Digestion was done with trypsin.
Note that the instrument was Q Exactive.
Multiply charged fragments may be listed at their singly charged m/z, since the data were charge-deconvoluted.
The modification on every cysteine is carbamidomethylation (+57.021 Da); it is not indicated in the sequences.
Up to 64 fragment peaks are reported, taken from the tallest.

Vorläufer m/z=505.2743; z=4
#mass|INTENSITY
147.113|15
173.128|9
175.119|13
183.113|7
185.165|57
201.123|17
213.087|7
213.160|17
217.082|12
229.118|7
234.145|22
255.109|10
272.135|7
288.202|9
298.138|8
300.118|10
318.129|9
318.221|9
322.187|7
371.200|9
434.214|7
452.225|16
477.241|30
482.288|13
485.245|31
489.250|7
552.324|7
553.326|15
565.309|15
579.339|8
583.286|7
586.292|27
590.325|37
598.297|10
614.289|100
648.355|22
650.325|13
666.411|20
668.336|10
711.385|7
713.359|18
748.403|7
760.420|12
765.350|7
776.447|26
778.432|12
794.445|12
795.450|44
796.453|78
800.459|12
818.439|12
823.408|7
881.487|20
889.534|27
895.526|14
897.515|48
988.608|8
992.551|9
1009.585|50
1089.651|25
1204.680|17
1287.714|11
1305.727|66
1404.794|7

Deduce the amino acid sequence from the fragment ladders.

Neutral mass 2017.068 Da (precursor m/z 505.2743, 4+).

With water plus a proton (19.018) as the starting point, the y ladder from the C-terminus reads:
y1 147.113: +128.095 = K
y2 234.145: +87.032 = S
y ion 648.355: +414.210 = a stretch that the mass alone does not identify
y ion 776.447: +128.092 = K
y ion 889.534: +113.087 = L/I
y ion 988.608: +99.074 = V
y ion 1089.651: +101.043 = T
y ion 1204.680: +115.029 = D
y ion 1305.727: +101.047 = T
y ion 1404.794: +99.067 = V
Taking the last y ion from MH+ leaves 613.28 = a stretch that the mass alone does not identify

Start at 1.007 (a proton) and follow the b series from the N-terminus:
b2 272.135: +271.128 = a gap, perhaps D + R
b3 371.200: +99.065 = V
b4 485.245: +114.045 = N
b5 614.289: +129.044 = E
b6 713.359: +99.070 = V

Result: (271.128 Da)VNEVTDTVLK(414.210 Da)SK, incomplete where a mass is shown. I and L are not distinguished.

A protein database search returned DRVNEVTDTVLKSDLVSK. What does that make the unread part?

271.128 = DR (calculated 271.128)
414.210 = SDLV (calculated 414.211)
Peptide mass: 2017.069 Da (calculated).

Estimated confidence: confident
Matched peaks:
- 147.11: y1
- 234.15: y2
- 255.11: b2-NH3
- 272.14: b2
- 300.12: int. TDT-H2O
- 318.13: int. TDT
- 371.20: b3
- 485.25: b4
- 586.29: a5
- 614.29: b5
- 648.36: y6
- 713.36: b6
- 776.45: y7
- 889.53: y8
- 988.61: y9
- 1089.65: y10
- 1204.68: y11
- 1287.71: y12-H2O
- 1305.73: y12
- 1404.79: y13